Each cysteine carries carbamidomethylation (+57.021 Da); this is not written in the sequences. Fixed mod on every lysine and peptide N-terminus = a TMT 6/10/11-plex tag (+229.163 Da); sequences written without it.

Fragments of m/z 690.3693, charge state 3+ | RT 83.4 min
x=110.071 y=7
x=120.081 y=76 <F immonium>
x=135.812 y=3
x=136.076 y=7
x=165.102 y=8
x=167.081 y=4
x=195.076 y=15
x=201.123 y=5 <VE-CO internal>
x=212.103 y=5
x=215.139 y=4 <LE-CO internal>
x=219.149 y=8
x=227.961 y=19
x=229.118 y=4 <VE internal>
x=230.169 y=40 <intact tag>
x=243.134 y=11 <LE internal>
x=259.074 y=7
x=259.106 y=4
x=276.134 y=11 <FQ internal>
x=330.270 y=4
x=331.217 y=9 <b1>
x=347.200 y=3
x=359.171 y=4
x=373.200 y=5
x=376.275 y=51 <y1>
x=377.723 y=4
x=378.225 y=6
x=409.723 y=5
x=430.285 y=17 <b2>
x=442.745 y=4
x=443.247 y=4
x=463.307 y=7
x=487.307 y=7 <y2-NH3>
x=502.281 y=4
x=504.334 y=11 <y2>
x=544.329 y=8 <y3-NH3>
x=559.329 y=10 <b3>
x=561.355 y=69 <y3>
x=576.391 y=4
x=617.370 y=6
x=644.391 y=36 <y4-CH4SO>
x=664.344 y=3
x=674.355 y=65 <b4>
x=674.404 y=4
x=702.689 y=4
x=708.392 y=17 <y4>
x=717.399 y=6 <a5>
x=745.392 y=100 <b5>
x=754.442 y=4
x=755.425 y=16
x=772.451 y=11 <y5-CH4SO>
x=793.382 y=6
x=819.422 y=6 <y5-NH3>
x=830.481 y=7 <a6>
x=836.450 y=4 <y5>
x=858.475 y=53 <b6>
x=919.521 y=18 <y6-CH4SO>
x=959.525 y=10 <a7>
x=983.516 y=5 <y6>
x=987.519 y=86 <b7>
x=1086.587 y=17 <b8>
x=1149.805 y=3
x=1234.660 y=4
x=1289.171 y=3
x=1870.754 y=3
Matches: {"TVEDALEVFQM(ox)GQK": "99%"}
Mods: oxidation on M11 | Calculated mass: 2068.0916 Da | Precursor mass error: -2.7 ppm | Intensity explained: 80% | Protein match: Kinesin-like protein (pav, Q8SXT9) | Residues: 284-297 | Precursor neutral mass: 2068.086 Da | Order taken from the database: none

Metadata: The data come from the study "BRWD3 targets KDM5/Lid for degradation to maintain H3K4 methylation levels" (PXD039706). Organism(s): Drosophila melanogaster. Recorded for this sample: material: embryos; time: 18-24 h after egg laying; extract: anti-HA immunoprecipitation; mixed conditions: BRWD3-HA IP and Oregon-R control IP, 3 replicates each. The protease used was trypsin. Which instrument and fragmentation? Orbitrap Fusion and HCD.